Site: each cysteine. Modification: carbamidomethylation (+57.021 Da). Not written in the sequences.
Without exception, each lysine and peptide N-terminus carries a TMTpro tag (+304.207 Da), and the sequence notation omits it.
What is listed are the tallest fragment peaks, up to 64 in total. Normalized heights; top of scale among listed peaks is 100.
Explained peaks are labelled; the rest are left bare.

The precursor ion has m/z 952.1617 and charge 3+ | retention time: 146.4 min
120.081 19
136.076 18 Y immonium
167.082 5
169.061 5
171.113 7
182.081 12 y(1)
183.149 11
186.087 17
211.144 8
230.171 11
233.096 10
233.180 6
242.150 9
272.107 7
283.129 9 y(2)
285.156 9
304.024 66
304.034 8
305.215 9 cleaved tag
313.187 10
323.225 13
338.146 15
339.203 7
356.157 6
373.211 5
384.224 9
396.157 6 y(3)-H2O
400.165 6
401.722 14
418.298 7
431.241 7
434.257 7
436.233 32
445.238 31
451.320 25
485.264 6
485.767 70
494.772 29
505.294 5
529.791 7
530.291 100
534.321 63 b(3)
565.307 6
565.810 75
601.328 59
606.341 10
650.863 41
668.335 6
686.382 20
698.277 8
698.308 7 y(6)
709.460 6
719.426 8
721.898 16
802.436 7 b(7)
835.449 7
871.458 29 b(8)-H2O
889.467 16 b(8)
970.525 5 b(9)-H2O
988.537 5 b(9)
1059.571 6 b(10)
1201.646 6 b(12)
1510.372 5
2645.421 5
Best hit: SAAPGGGSVAAAVAALGAALASMVGQMTY (confidence 90%)
Calculated mass: 2853.4689 Da | Bonds covered: 9 of 28 | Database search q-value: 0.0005 | Source protein: Formimidoyltransferase-cyclodeaminase (Ftcd, O88618) | Position in protein: 351-379 | Termini: one end was not made by the enzyme

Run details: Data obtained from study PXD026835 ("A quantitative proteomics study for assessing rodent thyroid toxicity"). The material is from Rattus norvegicus. Sample details: strain: Wistar (RjHan:WI), male; material: liver; fraction: 1. Digest: trypsin. The fragmentation method was HCD, and the measurements were made on Q Exactive HF.